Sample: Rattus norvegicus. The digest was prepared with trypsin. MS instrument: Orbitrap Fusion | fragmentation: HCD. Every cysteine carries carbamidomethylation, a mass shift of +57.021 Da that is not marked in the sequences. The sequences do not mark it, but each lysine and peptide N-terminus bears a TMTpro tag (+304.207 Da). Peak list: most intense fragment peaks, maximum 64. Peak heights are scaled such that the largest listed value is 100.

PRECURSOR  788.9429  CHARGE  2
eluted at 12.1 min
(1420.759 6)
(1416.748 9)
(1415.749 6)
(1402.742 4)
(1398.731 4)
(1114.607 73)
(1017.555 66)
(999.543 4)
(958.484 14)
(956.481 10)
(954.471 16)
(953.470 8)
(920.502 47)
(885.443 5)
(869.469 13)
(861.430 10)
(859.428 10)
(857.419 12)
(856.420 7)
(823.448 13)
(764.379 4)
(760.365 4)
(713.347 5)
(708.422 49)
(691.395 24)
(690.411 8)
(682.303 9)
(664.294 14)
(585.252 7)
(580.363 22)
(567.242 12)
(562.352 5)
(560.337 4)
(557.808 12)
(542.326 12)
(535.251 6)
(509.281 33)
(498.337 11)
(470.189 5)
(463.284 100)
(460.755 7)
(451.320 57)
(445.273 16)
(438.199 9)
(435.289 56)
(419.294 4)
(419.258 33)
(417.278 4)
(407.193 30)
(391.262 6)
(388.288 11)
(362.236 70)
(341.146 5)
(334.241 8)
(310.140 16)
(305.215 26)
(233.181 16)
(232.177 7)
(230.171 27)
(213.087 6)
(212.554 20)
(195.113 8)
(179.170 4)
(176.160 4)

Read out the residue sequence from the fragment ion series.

With a charge of 2+, the precursor at m/z 788.9429 amounts to 1575.871 Da as a neutral molecule.

We read the y series from the C-terminus, starting from water plus a proton (19.018):
y1 451.320: +432.302 = K(+304.21)
y2 580.363: +129.043 = E
y3 708.422: +128.059 = Q
y4 823.448: +115.026 = D
y5 920.502: +97.054 = P
y6 1017.555: +97.053 = P
y7 1114.607: +97.052 = P
Subtracting the last y ion from MH+: 462.27 = a gap that may be A + S, or G + T, after taking off the terminal +304.21 (this step gives no order)

b series | from N-terminus | start H+ (1.007):
b1 362.236: +361.229 = G with the terminal +304.21
b2 463.284: +101.048 = T
b3 560.337: +97.053 = P
b(n) 869.469: +309.132 = an unassigned stretch
Gap between the last b ion and the whole peptide (MH+, less water): 689.40 = an unassigned stretch

Spectrum assigned to GTPPPDQEK (calc. 1575.875 Da).

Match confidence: firm
Annotated peaks: 451.32 is y1; 580.36 is y2; 708.42 is y3; 823.45 is y4; 920.50 is y5; 460.76 is y5 2+; 1017.56 is y6; 509.28 is y6 2+; 1114.61 is y7; 557.81 is y7 2+; 362.24 is b1; 463.28 is b2; 560.34 is b3; 869.47 is b6; 562.35 is y2-H2O; 690.41 is y3-H2O; 691.40 is y3-NH3; 999.54 is y6-H2O; 445.27 is b2-H2O; 542.33 is b3-H2O; 334.24 is a1; 435.29 is a2; 195.11 is internal-PP; 213.09 is internal-PD; 310.14 is internal-PPD; 341.15 is internal-PDQ; 407.19 is internal-PPPD; 438.20 is internal-PPDQ; 470.19 is internal-PDQE; 535.25 is internal-PPPDQ; 567.24 is internal-PPDQE; 664.29 is internal-PPPDQE; 305.22 is cleaved tag